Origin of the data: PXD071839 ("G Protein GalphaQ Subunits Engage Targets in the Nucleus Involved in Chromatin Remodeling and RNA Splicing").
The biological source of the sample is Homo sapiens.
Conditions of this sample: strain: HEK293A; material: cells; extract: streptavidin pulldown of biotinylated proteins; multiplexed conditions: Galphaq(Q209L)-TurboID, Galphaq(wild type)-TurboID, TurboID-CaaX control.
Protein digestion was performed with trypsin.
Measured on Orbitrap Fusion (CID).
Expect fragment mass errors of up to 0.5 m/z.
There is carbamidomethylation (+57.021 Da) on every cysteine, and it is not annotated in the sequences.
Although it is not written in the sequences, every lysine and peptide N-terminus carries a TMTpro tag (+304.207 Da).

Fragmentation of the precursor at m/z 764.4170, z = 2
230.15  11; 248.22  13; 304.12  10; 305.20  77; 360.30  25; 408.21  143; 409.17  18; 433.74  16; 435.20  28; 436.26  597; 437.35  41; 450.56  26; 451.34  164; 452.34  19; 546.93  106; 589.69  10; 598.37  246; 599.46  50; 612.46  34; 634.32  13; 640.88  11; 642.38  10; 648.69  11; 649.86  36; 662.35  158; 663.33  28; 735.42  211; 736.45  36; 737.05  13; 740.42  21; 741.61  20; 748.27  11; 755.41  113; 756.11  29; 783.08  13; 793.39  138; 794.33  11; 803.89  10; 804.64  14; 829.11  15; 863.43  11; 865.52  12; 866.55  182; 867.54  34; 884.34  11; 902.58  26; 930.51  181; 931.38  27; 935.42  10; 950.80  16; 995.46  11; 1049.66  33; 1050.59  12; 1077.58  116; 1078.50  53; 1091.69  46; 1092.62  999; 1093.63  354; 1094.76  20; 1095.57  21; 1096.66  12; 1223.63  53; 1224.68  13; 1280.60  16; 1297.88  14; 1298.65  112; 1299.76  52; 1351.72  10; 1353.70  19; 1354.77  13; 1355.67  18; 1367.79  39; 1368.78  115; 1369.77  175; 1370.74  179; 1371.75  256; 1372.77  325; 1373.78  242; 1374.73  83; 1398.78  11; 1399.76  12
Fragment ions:
| m/z | ion |
|---|---|
| 451.34 | y1 +K |
| 598.37 | y2 +F |
| 735.42 | y3 +H |
| 866.55 | y4 +M |
| 1092.62 | y6 +PE |
| 546.93 | y6++ |
| 436.26 | b1 +M |
| 662.35 | b3 +PE |
| 793.39 | b4 +M |
| 930.51 | b5 +H |
| 1077.58 | b6 +F |
| 408.21 | a1 |
| 755.41 | prec-H2O++ |
| 437.35 | b1 13C |
| 452.34 | y1 13C |
| 599.46 | y2 13C |
| 663.33 | b3 13C |
| 736.45 | y3 13C |
| 794.33 | b4 13C |
| 867.54 | y4 13C |
| 931.38 | b5 13C |
| 1078.50 | b6 13C |
| 1093.63 | y6 13C |
Rank 1: MPEMHFK - near certain, 99%
Modifications: only the fixed ones | Matched intensity: 62% | Bonds covered: 5 of 6 | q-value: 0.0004 | Organism: Homo sapiens | Observed mass: 1526.819 Da | Order not fixed by the main ion series: P2-E3